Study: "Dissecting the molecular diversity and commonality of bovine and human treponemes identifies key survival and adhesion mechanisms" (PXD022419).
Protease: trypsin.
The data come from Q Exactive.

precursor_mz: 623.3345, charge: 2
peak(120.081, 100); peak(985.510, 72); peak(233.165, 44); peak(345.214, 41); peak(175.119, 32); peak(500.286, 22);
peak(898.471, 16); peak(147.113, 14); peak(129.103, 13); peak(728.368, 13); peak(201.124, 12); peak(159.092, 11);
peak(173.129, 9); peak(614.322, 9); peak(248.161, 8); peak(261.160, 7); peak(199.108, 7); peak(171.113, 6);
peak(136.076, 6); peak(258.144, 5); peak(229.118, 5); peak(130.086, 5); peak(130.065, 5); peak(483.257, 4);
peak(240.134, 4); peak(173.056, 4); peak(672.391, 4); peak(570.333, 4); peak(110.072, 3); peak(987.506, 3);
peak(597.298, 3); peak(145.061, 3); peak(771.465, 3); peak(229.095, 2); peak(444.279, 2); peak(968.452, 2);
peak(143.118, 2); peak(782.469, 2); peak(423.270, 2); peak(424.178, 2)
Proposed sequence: FLSGLNNPLDR
How sure: 99%
Formula: C55H88N16O17
Calculated monoisotopic mass: 1244.6513 Da
Bonds covered: 6 of 10
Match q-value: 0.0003
Precursor neutral mass: 1244.654 Da
Stretches of unproven order: F1-L2, G4-L5, P8-D10
What each peak is: 120.081 [imm(F)], 143.118 [internal-GL-CO], 145.061 [internal-SG], 171.113 [internal-GL], 173.129 [internal-LS-CO], 175.119 [y1], 201.124 [internal-LS], 229.095 [internal-NN], 229.118 [internal-LD], 233.165 [a2], 240.134 [internal-LSG-H2O], 258.144 [internal-LSG], 261.160 [b2], 483.257 [y4-NH3], 500.286 [y4], 597.298 [y5-NH3], 614.322 [y5], 728.368 [y6], 898.471 [y8], 985.510 [y9]